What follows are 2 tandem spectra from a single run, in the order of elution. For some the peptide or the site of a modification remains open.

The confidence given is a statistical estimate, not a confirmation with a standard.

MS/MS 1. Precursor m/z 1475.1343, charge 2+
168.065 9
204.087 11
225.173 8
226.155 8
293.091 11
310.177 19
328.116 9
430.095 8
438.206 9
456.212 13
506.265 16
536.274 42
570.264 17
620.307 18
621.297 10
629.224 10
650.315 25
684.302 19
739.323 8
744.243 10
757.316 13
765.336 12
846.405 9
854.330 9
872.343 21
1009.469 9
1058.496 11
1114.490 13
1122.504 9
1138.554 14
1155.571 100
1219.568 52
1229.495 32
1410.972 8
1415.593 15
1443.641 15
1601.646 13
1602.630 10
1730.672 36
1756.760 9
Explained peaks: -
Top hit: unidentified

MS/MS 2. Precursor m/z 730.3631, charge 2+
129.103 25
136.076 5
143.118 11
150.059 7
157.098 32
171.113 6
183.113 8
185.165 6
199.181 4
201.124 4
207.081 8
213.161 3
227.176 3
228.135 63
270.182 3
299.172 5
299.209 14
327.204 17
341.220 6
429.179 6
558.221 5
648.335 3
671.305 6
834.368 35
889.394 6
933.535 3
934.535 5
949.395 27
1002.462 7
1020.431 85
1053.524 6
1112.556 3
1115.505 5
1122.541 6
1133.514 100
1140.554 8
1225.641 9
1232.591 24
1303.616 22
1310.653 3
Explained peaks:
y1	150.059
y2	207.081
y5	558.221
y6	671.305
y7	834.368
y8	949.395
y9	1020.431
y10	1133.514
y11	1232.591
y12	1303.616
b2	157.098
b3	228.135
b4	327.204
b10	1053.524
b11	1140.554
b13	1310.653
y10-H2O	1115.505
b11-H2O	1122.541
a2	129.103
a4	299.209
a11	1112.556
int VA-CO	143.118
int VA	171.113
int SL-H2O	183.113
int VI-CO	185.165
int SL	201.124
int VI	213.161
int VAV	270.182
immonium Y	136.076
Top hit: GVAVIADYLESLGM, carrying a sodium ion in place of a proton (+21.982 Da) at an undetermined site
Match confidence: fairly high

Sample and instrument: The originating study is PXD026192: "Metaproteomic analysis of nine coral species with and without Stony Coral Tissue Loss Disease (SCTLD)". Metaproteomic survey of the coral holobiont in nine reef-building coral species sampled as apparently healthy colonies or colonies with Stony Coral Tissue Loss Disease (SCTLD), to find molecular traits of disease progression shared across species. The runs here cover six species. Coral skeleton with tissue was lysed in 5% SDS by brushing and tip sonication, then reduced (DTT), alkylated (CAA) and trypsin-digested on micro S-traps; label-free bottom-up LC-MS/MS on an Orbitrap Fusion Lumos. Recorded for this sample: organism: Pseudodiploria strigosa; material: coral nubbin (tissue with skeleton). The sample was digested using trypsin. Source instrument: Orbitrap Fusion Lumos.